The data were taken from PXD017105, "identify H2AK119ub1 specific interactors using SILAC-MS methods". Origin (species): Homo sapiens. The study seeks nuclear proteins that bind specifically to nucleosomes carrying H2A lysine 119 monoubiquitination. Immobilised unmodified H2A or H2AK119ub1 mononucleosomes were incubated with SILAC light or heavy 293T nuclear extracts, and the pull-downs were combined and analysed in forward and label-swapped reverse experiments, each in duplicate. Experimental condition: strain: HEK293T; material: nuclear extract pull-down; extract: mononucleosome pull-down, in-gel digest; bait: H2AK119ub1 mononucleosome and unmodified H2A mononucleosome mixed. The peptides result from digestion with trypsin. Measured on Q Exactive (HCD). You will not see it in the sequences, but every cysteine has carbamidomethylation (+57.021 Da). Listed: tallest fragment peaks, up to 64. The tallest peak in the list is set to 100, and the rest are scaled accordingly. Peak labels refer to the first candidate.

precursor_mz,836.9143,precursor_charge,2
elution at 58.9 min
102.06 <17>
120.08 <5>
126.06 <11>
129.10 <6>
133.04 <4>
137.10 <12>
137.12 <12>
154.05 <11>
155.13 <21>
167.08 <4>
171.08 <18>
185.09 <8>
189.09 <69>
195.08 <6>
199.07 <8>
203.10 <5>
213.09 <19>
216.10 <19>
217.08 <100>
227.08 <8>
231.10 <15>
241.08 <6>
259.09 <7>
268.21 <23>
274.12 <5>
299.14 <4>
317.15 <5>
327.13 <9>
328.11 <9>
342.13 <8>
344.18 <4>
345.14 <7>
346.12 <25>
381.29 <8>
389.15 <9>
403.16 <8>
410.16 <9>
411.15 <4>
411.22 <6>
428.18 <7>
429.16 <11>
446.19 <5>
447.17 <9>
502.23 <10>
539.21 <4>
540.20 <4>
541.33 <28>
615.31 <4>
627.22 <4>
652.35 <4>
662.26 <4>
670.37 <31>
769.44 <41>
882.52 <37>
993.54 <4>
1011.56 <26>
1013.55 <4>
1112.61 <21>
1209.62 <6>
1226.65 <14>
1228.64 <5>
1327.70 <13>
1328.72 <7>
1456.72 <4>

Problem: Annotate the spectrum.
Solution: 155.13 -> y1 +K[Label:13C(6)15N(2)], 268.21 -> y2 +L, 381.29 -> y3 +I, 541.33 -> y4 +C, 670.37 -> y5 +E, 769.44 -> y6 +V, 882.52 -> y7 +I, 1011.56 -> y8 +E, 1112.61 -> y9 +T, 1226.65 -> y10 +N, 1327.70 -> y11 +T, 217.08 -> b2 +SE, 346.12 -> b3 +E, 447.17 -> b4 +T, 662.26 -> b6 +NT, 137.12 -> y1-H2O, 652.35 -> y5-H2O, 1209.62 -> y10-NH3, 199.07 -> b2-H2O, 328.11 -> b3-H2O, 429.16 -> b4-H2O, 189.09 -> a2, 203.10 -> internal-ET-CO, 213.09 -> internal-ET-H2O, 216.10 -> internal-TN, 231.10 -> internal-ET, 241.08 -> internal-EE-H2O, 259.09 -> internal-EE, 274.12 -> internal-CI, 299.14 -> internal-TNT-H2O, 317.15 -> internal-TNT, 327.13 -> internal-ETN-H2O, 344.18 -> internal-TEI, 345.14 -> internal-ETN, 389.15 -> internal-VEC, 403.16 -> internal-ECI, 446.19 -> internal-ETNT, 502.23 -> internal-IVEC, 102.06 -> Imm-E, 133.04 -> Imm-C(cam)

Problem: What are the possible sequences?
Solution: SEETNTEIVECILK[Label:13C(6)15N(2)]
Certainty: confident
Alternatives: none close

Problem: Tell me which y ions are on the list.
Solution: y1, y2, y3, y4, y5, y6, y7, y8, y9, y10 and y11.

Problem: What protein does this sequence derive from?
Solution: Proliferation marker protein Ki-67 (MKI67, P46013), residues 893 to 906.

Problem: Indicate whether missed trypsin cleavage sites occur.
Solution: Missed sites: 0.